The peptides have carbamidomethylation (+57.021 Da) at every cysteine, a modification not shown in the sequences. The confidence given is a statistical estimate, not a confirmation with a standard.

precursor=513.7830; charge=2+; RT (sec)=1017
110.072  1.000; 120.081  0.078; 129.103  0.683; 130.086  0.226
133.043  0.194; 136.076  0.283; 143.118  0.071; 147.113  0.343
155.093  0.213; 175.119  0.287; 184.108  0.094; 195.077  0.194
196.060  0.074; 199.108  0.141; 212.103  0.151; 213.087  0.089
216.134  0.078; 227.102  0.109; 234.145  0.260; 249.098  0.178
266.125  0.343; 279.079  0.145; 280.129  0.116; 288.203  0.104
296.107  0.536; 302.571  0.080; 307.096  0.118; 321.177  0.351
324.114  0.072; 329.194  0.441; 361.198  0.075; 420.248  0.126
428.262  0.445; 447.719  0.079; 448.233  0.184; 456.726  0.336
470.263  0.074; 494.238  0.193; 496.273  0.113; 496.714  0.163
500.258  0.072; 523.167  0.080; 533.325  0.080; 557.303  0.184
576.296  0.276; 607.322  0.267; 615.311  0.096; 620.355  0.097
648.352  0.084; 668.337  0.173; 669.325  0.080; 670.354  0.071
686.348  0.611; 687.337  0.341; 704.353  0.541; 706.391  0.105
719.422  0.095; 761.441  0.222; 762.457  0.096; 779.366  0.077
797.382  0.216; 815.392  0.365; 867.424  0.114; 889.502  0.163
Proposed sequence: HQIDIVSSK (very strong, 99%)
PTMs: none
Error: +0.9 ppm
Explained intensity: 36%
Bond coverage: 8 of 8
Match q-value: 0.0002
From protein: Integrin beta (GEV33_012889, A0A8J6L7T1)
Taxon: Tenebrio molitor
Precursor neutral mass: 1025.551 Da
Fragment assignments: 147.113 = y1+, 234.145 = y2+, 321.177 = y3+, 420.248 = y4+, 533.325 = y5+, 648.352 = y6+, 761.441 = y7+, 889.502 = y8+, 266.125 = b2+, 494.238 = b4+, 607.322 = b5+, 706.391 = b6+, 129.103 = y1-H2O+, 130.086 = y1-NH3+, 216.134 = y2-H2O+, 249.098 = b2-NH3+, 361.198 = b3-H2O+, 470.263 = internal-QIDI, 110.072 = immonium H

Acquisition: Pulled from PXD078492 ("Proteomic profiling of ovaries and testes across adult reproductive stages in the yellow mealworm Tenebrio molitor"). The sample was sourced from Tenebrio molitor. Cleavage enzyme: trypsin. Acquisition: HCD on Q Exactive HF.